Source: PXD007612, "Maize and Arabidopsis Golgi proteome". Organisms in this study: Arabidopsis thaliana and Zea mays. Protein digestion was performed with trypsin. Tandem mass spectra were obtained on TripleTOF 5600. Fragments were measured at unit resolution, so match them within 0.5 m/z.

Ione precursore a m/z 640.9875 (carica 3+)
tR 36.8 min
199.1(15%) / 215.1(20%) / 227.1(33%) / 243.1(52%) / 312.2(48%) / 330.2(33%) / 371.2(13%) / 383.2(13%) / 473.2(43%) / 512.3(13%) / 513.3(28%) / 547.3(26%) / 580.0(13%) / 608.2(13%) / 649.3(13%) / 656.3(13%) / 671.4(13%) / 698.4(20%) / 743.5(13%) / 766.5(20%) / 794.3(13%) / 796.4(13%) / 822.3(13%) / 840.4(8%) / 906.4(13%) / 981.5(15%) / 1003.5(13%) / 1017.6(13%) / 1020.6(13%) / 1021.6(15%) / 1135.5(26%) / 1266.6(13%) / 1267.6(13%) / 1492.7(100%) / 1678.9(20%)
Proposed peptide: LESVPEMDYDALASKPR
Probability: 0.99
Formula: C83H133N21O29S
Explained intensity: 54%
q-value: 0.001
Protein's organism: Zea mays
Measured neutral mass: 1919.941 Da
Order taken from the database: L1-E2, Y9-A11, L12-R17
Marked peaks: 1492.7 y13; 243.1 b2; 312.2 b3-18; 330.2 b3; 1135.5 y10; 215.1 a2; 698.4 y12^2+; 1678.9 y15; 796.4 y14^2+; 383.2 y3-17; 671.4 y6; 1003.5 y9-17; 1020.6 y9; 1266.6 y11; 1267.6 y11 iso1